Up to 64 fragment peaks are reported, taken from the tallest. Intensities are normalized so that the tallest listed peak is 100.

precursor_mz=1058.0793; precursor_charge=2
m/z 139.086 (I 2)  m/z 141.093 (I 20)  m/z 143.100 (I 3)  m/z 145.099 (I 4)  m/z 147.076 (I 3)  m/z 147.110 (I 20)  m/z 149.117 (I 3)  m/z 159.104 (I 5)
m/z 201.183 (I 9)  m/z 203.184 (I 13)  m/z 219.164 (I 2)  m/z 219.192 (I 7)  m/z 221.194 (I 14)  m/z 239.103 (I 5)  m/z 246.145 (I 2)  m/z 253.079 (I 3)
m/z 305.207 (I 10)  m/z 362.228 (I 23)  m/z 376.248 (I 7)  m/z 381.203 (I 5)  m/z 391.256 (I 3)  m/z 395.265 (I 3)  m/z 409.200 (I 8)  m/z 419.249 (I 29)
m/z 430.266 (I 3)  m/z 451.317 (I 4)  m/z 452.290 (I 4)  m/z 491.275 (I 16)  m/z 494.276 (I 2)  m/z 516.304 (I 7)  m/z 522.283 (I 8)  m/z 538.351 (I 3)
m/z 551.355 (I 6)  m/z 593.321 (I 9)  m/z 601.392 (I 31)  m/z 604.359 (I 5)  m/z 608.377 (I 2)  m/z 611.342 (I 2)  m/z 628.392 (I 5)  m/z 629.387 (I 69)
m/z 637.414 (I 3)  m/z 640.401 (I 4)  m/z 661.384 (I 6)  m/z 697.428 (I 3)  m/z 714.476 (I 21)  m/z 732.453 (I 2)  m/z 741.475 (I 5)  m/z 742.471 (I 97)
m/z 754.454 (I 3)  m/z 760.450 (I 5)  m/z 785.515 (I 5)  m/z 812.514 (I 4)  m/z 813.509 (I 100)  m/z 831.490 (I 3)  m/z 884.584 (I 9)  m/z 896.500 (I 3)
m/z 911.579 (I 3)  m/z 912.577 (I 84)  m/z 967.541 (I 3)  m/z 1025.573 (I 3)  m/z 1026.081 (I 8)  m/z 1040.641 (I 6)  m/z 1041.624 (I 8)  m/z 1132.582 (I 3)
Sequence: [+304.2054]-ADIGVAM[+15.9949]GIAGSDVSK[+304.2054] (prob. 90%)
Chemical formula: C76[13C]14H155N23[15N]2O30S; Calculated monoisotopic mass: 2114.1503 Da; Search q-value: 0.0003; Measured neutral mass: 2114.144 Da; Residues whose order the peaks leave open: M7-I9, G11-D13
Labelled peaks:
| m/z | ion |
|---|---|
| 376.248 | b1 |
| 451.317 | y1 |
| 491.275 | b2 |
| 538.351 | y2 |
| 604.359 | b3 |
| 637.414 | y3 |
| 661.384 | b4 |
| 732.453 | a5 |
| 760.450 | b5 |
| 831.490 | b6 |
| 896.500 | y6 |
| 967.541 | y7 |
| 1026.081 | precursor-CH4SO++ |

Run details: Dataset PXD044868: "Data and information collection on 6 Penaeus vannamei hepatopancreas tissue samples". Biological source: Penaeus vannamei. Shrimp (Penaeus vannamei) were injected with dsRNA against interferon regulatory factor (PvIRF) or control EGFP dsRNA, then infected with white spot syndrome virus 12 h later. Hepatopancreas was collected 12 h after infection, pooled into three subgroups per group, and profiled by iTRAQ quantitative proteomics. Sample details: material: hepatopancreas; treatment: white spot syndrome virus infection; time: 12 h post infection. Cleavage enzyme: trypsin. Acquisition instrument: Q Exactive HF.